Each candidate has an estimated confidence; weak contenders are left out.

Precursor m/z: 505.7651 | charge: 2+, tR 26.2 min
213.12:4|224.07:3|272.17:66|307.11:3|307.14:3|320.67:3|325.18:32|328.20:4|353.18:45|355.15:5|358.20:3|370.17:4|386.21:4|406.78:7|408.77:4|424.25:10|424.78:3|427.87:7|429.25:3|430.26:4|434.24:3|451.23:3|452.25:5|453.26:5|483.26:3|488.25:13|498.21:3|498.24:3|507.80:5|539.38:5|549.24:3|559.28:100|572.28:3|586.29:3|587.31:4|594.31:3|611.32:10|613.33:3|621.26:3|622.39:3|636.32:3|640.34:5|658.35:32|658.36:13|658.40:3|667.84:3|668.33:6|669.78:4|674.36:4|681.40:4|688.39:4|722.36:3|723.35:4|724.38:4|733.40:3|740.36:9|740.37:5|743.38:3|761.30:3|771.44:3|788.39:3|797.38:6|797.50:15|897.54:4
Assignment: [-17.0265]-QGALVATDPR
Confidence in the match: very high
Calculated mass: 1009.5193 Da | Precursor error: -3.6 ppm | Bond coverage: 5 of 9 | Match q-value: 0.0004 | Source protein: Zinc dependent phospholipase C/S1-P1 nuclease-family protein (CCNA_01183, A0A0H3C6P5) | Residues whose order the peaks leave open: Q1-A3, T7-D8, P9-R10
Assigned peaks: y2 272.17, y4 488.25, y5 559.28, y6 658.35, y7 771.44, b4 353.18, b5 452.25, y3-NH3 370.17, y6-H2O 640.34, b5-H2O 434.24, a5 424.25

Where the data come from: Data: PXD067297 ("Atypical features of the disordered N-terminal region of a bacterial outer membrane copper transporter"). The sample under study is from Caulobacter vibrioides NA1000. Experimental condition: strain: NA1000; medium: PYE. Cleaved with trypsin. The mass spectrometer used for acquisition was timsTOF Pro.